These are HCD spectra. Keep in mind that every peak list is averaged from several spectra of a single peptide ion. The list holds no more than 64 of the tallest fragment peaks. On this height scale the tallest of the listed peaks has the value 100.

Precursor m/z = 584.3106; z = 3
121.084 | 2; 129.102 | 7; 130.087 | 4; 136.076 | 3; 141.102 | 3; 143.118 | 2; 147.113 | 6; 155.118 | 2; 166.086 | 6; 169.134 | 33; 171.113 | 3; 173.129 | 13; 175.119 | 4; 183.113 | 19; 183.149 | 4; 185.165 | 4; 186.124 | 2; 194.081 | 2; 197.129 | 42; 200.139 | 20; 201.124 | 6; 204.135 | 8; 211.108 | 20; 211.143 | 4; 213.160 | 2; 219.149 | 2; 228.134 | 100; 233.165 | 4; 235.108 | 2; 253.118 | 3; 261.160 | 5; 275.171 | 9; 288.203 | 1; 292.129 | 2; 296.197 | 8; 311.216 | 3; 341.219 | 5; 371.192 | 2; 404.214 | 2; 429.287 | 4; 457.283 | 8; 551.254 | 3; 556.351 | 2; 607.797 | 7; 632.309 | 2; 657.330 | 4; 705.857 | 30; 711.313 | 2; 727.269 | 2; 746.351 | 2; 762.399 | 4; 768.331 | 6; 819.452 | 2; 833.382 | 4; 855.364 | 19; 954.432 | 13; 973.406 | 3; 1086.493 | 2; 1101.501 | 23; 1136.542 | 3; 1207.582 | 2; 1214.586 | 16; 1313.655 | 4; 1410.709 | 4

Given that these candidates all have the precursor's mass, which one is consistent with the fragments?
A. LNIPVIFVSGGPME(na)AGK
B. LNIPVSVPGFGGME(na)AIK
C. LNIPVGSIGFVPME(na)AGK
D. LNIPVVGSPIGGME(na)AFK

A

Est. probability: 99%
Assigned peaks: 129.102 = y1-H2O, 130.087 = y1-NH3, 147.113 = y1, 169.134 = internal PV-CO, 183.149 = internal IP-CO, 185.165 = internal VI-CO, 186.124 = y2-H2O, 197.129 = internal PV, 200.139 = a2, 204.135 = y2, 211.108 = b2-NH3, 211.143 = internal IP, 213.160 = internal VI, 228.134 = b2, 233.165 = internal IF-CO, 261.160 = internal IF, 275.171 = y3, 341.219 = b3, 457.283 = internal PVIF, 551.254 = y11²⁺, 556.351 = internal PVIFV, 607.797 = y12²⁺, 657.330 = y13²⁺, 705.857 = y14²⁺, 711.313 = y7, 762.399 = y15²⁺, 768.331 = y8, 855.364 = y9, 954.432 = y10, 1101.501 = y11, 1214.586 = y12, 1313.655 = y13, 1410.709 = y14